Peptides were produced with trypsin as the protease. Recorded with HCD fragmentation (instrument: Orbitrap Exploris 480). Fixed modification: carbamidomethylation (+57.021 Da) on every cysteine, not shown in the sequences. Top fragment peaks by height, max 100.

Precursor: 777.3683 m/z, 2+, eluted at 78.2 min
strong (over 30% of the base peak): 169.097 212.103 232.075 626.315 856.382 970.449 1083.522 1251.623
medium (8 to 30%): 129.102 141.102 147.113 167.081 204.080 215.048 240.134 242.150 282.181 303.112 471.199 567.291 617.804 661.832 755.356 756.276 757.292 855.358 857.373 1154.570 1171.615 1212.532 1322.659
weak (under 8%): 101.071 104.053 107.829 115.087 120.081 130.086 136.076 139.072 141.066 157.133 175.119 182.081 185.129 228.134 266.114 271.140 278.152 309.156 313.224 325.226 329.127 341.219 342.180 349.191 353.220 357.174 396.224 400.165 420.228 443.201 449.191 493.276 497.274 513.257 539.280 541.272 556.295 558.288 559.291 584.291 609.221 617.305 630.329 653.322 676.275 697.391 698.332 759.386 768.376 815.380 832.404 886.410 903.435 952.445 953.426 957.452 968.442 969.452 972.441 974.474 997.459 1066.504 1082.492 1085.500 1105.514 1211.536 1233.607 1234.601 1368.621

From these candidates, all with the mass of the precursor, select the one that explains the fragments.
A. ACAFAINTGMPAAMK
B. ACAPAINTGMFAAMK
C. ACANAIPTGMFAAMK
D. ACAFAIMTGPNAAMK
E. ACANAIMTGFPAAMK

Best fit: B
Count the b and y ions that match: 10 for A, 19 for B, 14 for C, 10 for D and 10 for E.

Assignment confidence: 99%
Interpreted peaks: 104.053 [imm M] | 120.081 [imm F] | 129.102 [y1-H2O] | 130.086 [y1-NH3] | 141.102 [internal AP-CO] | 147.113 [y1] | 169.097 [internal AP] | 204.080 [a2] | 228.134 [internal IN] | 232.075 [b2] | 240.134 [internal APA] | 278.152 [y2] | 282.181 [internal PAI] | 303.112 [b3] | 329.127 [internal CAP] | 349.191 [y3] | 353.220 [internal APAI] | 396.224 [internal PAIN] | 400.165 [b4] | 420.228 [y4] | 471.199 [b5] | 497.274 [internal PAINT] | 556.295 [a6] | 567.291 [y5] | 584.291 [b6] | 617.305 [y12-H2O++] | 617.804 [y12-NH3++] | 626.315 [y12++] | 653.322 [y13-NH3++] | 661.832 [y13++] | 698.332 [b7] | 755.356 [y7] | 952.445 [y9-H2O] | 953.426 [y9-NH3] | 970.449 [y9] | 1066.504 [y10-NH3] | 1083.522 [y10] | 1154.570 [y11] | 1233.607 [y12-H2O] | 1234.601 [y12-NH3] | 1251.623 [y12] | 1322.659 [y13]
Likely interfering peptide: LAGVENIVFCCNR/2 at m/z 776.37, with 175.119 [y1] | 185.129 [b2] | 242.150 [b3] | 341.219 [b4] | 449.191 [y3] | 609.221 [y4] | 697.391 [b7] | 855.358 [y6] | 968.442 [y7] | 1082.492 [y8] | 1211.536 [y9]